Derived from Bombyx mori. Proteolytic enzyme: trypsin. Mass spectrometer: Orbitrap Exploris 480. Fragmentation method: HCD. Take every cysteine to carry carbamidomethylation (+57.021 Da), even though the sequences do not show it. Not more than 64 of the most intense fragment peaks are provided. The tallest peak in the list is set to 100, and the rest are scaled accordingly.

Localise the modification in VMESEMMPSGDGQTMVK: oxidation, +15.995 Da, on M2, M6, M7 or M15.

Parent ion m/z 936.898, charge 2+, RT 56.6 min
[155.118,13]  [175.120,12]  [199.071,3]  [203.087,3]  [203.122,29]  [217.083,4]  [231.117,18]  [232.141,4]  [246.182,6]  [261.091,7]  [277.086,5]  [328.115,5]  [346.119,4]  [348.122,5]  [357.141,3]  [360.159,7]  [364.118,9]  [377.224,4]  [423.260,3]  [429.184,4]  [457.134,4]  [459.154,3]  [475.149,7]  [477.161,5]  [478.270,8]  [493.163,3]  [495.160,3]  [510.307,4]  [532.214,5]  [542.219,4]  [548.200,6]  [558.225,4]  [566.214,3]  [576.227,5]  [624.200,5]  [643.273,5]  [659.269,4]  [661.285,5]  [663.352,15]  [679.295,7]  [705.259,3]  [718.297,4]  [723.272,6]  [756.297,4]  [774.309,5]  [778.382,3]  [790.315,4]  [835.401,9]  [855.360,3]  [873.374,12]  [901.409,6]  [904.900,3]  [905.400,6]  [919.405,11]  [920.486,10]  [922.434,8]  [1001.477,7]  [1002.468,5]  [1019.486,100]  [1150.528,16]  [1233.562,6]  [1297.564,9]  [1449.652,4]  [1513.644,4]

The observation of b6 at 723.272 and y11 at 1150.528 is consistent with M6 and inconsistent with M7. Placement on M6 fits b2 at 231.117, b3 at 360.159 and y12 at 1297.564; placement on M2 does not. y6 at 663.352, y10 at 1019.486 and y11 at 1150.528 can be explained by M6 but not by M15. The modification is on M6: VMESEM[Oxidation]MPSGDGQTMVK.

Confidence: very strong
Peak annotations: {"internal-ES-H2O": 199.07, "a2": 203.12, "internal-ES": 217.08, "b2": 231.12, "y2": 246.18, "internal-ME": 261.09, "internal-EM[Oxidation]": 277.09, "internal-MES": 348.12, "internal-PSGD": 357.14, "b3": 360.16, "internal-SEM[Oxidation]": 364.12, "y3": 377.22, "b4-H2O": 429.18, "y4": 478.27, "internal-ESEM[Oxidation]": 493.16, "internal-SEM[Oxidation]M": 495.16, "internal-PSGDGQ": 542.22, "b5-H2O": 558.23, "b6-CH4SO": 659.27, "y6": 663.35, "b6-H2O": 705.26, "b6": 723.27, "y7": 778.38, "b7-CH4SO": 790.32, "y8": 835.40, "p-CH4SO²⁺": 904.90, "y9-NH3": 905.40, "y9": 922.43, "y10-H2O": 1001.48, "y10-NH3": 1002.47, "y10": 1019.49, "y11": 1150.53, "y12-CH4SO": 1233.56, "y12": 1297.56, "y14": 1513.64}